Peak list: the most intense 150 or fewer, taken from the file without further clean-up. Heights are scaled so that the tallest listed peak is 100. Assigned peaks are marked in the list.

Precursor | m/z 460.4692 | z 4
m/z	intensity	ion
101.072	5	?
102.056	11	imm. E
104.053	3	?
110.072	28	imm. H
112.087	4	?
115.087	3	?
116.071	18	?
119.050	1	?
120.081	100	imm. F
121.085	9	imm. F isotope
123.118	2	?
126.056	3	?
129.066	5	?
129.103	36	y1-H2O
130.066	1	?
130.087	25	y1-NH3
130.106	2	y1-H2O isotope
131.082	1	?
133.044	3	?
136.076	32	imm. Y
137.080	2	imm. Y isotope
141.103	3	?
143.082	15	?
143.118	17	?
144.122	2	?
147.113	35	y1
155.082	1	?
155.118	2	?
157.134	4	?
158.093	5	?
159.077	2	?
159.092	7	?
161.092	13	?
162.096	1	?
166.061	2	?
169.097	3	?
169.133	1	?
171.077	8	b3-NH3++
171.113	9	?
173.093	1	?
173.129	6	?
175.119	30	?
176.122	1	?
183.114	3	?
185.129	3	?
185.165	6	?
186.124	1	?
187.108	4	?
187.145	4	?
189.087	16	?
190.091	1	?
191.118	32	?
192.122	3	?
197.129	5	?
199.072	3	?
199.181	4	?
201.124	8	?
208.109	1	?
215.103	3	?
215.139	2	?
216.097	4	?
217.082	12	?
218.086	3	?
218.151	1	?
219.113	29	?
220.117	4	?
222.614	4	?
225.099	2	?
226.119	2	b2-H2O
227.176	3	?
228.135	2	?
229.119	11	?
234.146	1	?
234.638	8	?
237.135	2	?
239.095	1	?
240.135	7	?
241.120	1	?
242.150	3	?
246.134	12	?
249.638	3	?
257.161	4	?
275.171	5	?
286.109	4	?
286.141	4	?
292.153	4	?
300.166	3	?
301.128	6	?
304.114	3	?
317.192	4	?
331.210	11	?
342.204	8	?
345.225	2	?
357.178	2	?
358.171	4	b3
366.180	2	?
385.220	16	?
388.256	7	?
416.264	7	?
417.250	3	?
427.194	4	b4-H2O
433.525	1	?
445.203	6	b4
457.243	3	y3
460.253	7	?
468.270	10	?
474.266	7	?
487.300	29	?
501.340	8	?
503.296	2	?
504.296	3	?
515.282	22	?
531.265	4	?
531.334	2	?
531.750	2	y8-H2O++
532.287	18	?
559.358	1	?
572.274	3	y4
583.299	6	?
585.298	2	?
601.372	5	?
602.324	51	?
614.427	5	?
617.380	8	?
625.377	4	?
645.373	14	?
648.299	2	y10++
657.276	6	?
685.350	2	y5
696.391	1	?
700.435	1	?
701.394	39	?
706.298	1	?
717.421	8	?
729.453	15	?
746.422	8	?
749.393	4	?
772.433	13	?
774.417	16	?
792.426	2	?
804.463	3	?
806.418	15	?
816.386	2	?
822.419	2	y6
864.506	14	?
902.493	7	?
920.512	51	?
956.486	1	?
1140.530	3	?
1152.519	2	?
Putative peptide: DKNSVTNEEHIDFYK 90%
Modifications: none
Formula: C80H119N21O29
Error: -0.3 ppm
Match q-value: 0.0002
Taxon: Trypanosoma brucei
Neutral mass: 1837.848 Da

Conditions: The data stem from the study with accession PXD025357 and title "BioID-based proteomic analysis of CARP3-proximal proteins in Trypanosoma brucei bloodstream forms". The sample comes from Trypanosoma brucei. Conditions of this sample: material: cells; time: bloodstream form. The peptides result from digestion with trypsin. These spectra were measured on Q Exactive. Charge deconvolution was applied to those fragments whose charge was readable.